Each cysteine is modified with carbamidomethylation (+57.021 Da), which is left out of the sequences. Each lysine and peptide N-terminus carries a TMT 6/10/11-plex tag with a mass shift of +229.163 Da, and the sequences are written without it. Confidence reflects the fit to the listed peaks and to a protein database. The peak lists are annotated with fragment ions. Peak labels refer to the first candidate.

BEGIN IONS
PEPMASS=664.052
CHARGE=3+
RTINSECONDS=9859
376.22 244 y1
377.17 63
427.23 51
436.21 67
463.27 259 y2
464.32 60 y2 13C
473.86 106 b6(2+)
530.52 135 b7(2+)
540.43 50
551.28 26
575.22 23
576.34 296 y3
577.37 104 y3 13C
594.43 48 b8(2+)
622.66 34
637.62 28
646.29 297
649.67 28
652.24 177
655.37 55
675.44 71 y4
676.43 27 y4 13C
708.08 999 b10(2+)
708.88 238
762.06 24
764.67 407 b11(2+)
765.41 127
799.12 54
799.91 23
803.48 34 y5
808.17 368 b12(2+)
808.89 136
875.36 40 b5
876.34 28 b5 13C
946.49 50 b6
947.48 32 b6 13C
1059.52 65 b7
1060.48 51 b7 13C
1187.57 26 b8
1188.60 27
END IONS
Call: M(ox)QQEIALQQVLSK
Estimated probability: 99%
Modified residues: oxidation on M1
Calculated monoisotopic mass: 1989.1334 Da
Share of listed intensity explained: 69%
Cleavages seen: 8 of 12
Protein match: Mitochondrial calcium uniporter regulator 1 (Mcur1, Q9CXD6)
Protein positions: 192-204
Taxon: Mus musculus
Precursor neutral mass: 1989.134 Da

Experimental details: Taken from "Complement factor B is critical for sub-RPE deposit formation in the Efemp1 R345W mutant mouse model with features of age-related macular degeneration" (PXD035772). Taxonomy: Mus musculus. Protein digestion was performed with trypsin. Fragmentation was carried out by CID, with Orbitrap Fusion Lumos as the instrument. Fragment m/z values are accurate only to about 0.5.